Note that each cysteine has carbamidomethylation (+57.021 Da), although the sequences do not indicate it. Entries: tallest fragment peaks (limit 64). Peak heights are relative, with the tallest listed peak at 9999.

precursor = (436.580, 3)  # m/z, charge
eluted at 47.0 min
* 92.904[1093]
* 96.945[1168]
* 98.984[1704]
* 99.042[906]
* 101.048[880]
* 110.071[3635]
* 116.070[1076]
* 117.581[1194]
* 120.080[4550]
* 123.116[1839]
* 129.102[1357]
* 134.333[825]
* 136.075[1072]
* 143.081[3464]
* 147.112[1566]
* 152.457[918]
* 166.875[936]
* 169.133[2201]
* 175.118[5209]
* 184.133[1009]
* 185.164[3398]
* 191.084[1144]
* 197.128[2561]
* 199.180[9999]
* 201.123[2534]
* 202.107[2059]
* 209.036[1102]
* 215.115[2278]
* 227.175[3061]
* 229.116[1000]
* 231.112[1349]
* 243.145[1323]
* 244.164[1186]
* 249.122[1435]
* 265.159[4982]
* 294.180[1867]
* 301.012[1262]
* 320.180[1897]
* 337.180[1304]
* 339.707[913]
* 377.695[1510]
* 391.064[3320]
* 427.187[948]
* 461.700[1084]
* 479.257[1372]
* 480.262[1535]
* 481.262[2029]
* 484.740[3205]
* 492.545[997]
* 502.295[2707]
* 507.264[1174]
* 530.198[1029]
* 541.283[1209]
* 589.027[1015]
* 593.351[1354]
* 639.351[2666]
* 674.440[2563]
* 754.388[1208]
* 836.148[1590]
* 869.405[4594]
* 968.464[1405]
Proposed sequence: LLIVDDHEVVR, probability 50% / LLLVDDHEVVR, probability 50%
Ions assigned under the best match:
| m/z | ion |
|---|---|
| 110.071 | Imm-H |
| 175.118 | y(1) |
| 199.180 | a(2) |
| 227.175 | b(2) |
| 320.180 | y(5) 2+ |
| 377.695 | y(6) 2+ |
| 484.740 | y(8) 2+ |
| 502.295 | y(4) |
| 541.283 | y(9) 2+ |
| 639.351 | y(5) |
| 754.388 | y(6) |
| 869.405 | y(7) |
| 968.464 | y(8) |

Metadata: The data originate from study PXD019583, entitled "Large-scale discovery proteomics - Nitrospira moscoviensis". The sample material stems from Nitrospira moscoviensis. For digestion, trypsin was used. Tandem mass spectra were obtained on Q Exactive.